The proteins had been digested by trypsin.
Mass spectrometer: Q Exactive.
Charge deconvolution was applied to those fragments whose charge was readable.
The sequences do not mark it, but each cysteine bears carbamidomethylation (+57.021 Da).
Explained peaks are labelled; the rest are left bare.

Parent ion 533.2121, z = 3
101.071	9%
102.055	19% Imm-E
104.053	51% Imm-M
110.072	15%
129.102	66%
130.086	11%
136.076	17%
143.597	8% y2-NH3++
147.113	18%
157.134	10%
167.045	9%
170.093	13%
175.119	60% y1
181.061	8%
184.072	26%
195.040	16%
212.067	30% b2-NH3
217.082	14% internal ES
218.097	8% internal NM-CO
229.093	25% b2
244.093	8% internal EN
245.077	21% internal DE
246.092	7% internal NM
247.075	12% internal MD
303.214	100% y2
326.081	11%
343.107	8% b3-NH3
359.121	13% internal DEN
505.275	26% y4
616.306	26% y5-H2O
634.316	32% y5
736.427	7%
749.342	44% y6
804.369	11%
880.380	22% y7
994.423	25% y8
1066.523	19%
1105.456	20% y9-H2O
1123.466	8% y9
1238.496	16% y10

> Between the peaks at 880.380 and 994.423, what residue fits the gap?
Gap: 114.043 | Match: asparagine (N) | Residue mass: 114.043

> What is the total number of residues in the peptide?
13 residues.

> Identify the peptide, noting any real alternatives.
NNMDENMDESDKR, 0.99

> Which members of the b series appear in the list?
b2.

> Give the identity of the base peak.
Ion: y2. m/z: 303.214. Corresponds to the last 2 residues (KR), charge 1+.

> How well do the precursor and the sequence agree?
m/z (calc) = 533.2121; error = 0.0 ppm.